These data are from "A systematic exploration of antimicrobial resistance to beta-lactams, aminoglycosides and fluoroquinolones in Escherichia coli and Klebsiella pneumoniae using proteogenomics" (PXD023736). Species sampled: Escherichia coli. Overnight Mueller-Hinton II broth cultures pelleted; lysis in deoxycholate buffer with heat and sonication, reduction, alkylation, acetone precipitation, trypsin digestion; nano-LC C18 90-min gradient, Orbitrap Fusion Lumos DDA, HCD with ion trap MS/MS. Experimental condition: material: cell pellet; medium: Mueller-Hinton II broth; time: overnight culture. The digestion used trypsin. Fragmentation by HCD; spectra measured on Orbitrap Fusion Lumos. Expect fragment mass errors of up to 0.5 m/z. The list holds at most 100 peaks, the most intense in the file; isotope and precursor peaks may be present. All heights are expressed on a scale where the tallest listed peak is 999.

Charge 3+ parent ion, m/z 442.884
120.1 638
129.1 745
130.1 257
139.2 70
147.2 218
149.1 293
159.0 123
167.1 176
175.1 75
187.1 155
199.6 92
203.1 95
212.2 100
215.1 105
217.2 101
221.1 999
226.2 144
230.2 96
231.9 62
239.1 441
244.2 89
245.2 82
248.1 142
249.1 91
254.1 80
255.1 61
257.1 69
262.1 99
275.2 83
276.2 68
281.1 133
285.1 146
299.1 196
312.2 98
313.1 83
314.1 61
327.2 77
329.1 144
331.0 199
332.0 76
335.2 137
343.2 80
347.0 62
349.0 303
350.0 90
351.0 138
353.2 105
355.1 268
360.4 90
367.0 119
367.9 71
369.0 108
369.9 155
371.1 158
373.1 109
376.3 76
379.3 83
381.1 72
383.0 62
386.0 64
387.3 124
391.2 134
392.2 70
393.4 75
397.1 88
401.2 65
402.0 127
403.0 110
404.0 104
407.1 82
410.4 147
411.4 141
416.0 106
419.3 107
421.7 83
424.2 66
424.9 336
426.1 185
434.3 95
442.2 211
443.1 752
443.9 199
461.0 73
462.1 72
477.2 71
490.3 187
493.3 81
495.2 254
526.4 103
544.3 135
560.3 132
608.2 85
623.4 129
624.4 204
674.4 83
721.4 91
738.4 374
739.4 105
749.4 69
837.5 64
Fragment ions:
- 147.2: y1 +K
- 335.2: y3 +ST
- 495.2: y4 +C[+57.0215]
- 623.4: y5 +K
- 312.2: y5²⁺
- 738.4: y6 +D
- 369.9: y6²⁺
- 837.5: y7 +V
- 419.3: y7²⁺
- 526.4: y9²⁺ +DV
- 391.2: b3 +M[+15.9949]KD
- 490.3: b4 +V
- 129.1: y1-H2O
- 477.2: y4-H2O
- 120.1: a1
- 248.1: y2 or a2
- 739.4: y6 M+1
Proposed peptide: M[+15.9949]KDVVDKC[+57.0215]STK
Confidence: secure, 99%
Matched intensity: 24%
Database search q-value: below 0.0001
Taxon: Escherichia coli
Measured neutral mass: 1325.630 Da
Order not shown by the fragments: M1-K2, S9-T10